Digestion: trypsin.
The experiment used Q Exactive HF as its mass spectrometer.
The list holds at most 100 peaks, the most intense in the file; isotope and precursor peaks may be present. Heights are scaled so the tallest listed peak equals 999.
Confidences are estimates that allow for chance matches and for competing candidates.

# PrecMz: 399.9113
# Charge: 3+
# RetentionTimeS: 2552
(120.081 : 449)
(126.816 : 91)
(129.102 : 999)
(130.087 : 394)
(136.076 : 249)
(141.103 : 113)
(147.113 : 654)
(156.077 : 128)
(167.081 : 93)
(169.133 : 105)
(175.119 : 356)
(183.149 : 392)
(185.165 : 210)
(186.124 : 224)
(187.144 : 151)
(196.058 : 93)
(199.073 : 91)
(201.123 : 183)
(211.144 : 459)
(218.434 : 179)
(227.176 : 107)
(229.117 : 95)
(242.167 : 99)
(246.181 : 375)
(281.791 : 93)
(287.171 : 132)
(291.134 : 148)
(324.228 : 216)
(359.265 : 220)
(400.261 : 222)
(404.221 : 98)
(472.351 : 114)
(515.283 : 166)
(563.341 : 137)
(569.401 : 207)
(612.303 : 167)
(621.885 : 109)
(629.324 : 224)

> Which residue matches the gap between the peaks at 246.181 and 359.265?
The residue mass of leucine or isoleucine (L/I) is 113.084, which matches the gap of 113.084.

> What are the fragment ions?
y1 147.113; y2 246.181; y3 359.265; y4 472.351; y5 569.401; b2 186.124; b3 287.171; b5 515.283; b6 629.324; y1-18 129.102; y1-17 130.087; b6-17 612.303; internal PII 324.228

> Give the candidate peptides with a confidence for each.
KGTLDNPIIVK (prob. 0.99)

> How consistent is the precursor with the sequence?
Error -0.7 ppm vs. calculated m/z 399.9116.

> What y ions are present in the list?
y1, y2, y3, y4 and y5.

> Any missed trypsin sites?
1 left uncut: after K1.

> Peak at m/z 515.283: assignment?
For m/z 515.283, the assignment is b5: the first 5 residues (KGTLD), charge 1+.